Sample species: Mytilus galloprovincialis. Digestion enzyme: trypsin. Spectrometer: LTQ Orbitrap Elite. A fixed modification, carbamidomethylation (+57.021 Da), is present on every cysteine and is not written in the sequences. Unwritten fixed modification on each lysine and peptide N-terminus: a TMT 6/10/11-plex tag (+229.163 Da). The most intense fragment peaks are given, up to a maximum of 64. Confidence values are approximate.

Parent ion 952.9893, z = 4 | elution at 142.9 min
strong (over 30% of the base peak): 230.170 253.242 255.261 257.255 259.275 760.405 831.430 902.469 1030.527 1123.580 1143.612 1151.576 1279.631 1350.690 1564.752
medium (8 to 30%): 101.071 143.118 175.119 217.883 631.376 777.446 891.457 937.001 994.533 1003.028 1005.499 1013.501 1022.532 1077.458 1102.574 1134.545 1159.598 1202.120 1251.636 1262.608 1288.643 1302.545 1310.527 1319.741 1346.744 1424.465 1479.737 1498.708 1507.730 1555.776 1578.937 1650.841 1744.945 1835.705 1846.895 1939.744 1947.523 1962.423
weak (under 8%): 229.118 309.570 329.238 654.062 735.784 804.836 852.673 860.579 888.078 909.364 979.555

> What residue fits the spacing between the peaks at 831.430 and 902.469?
The distance between the peaks is 71.039, which fits the residue mass of alanine (A), 71.037.

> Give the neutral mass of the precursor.
3807.928 Da, where the mass equals 4 times (m/z − 1.00728).

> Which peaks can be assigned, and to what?
1151.576: b7; 1030.527: y9; 1143.612: y10; 1564.752: b11; 902.469: y8; 1279.631: b8; 831.430: y7; 230.170: cleaved tag; 1123.580: a7; 1507.730: b10; 1479.737: a10; 1251.636: a8; 891.457: b5-NH3; 1022.532: b6; 175.119: y1; 101.071: immonium Q; 1005.499: b6-NH3; 1262.608: b8-NH3; 631.376: b3-NH3; 1013.501: y9-NH3; 1134.545: b7-NH3; 994.533: a6; 777.446: b4; 937.001: y14++; 329.238: b1; 229.118: internal VE

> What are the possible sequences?
VRYEMNEQVEGLQMENEKLQAANTELQR
Match confidence: 0.99

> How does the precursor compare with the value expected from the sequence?
The calculated m/z comes out at 952.9895, for an error of -0.2 ppm.

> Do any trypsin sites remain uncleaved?
Total missed: 2 (after R2 and K18).